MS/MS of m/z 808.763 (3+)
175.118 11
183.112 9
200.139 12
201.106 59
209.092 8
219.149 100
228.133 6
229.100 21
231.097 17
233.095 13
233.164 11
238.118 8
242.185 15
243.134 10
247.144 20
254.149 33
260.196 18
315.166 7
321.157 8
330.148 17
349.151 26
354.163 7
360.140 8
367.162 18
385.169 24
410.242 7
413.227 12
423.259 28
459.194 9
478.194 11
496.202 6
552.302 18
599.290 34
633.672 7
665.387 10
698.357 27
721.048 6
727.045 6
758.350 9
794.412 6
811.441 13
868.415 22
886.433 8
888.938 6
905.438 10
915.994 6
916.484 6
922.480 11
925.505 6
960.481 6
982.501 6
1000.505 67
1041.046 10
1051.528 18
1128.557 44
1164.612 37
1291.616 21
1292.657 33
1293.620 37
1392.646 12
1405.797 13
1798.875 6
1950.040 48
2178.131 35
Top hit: VFPMTEEGKLKLEQELEYLK
Est. probability: 99%
Modified residues: none; Calculated monoisotopic mass: 2423.2658 Da; Bond coverage: 11 of 19; Protein's organism: Priestia megaterium; Precursor neutral mass: 2423.267 Da
Interpreted peaks: a2 (219.149), y2-18 (242.185), b2 (247.144), y2 (260.196), internal EGK (315.166), internal PMT (330.148), internal TEE (360.140), y3 (423.259), y4 (552.302), y5 (665.387), y15-18^2 (915.994), y15-17^2 (916.484), y7 (922.480), y17^2 (1041.046), y8 (1051.528), y9 (1164.612), y11 (1405.797), y16 (1950.040), y18 (2178.131)
Likely also present: GTIFVEPGTEVYEGMIVGEHTR/3 at m/z 807.73, with y1 (175.118), y3 (413.227), y5 (599.290), y6 (698.357), y7 (811.441), y11 (1291.616)

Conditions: This sample is of Priestia megaterium NBRC 15308 = ATCC 14581 origin. The study examines the expression of two isoleucyl-tRNA synthetase genes (ileS1, constitutive; ileS2, stress-induced and conferring mupirocin resistance) in Priestia megaterium. Cells were grown under control conditions and with mupirocin, and their proteomes were analysed. Sample details: strain: NBRC 15308 (ATCC 14581). Proteolysis: trypsin. Instrument | Q Exactive.